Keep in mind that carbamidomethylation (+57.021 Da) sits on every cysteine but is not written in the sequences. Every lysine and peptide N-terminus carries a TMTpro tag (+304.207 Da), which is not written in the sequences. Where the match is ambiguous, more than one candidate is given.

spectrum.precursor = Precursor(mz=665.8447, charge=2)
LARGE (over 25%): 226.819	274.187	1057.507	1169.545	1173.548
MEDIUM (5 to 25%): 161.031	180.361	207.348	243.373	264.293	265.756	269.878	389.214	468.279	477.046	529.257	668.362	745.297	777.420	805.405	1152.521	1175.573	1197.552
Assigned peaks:
y2	274.187
y3	389.214
b1	468.279
b3	668.362
b4	805.405
b6	1057.507
b6^2+	529.257
a4	777.420
Likeliest peptide: YEAHHDVR (98%)
Formula: C52[13C]7H88N16[15N]2O17; Calculated monoisotopic mass: 1329.6750 Da; Intensity explained: 36%; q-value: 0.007; Observed mass: 1329.675 Da

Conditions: Proteins were cut into peptides with trypsin. Spectra were acquired on Orbitrap Fusion Lumos.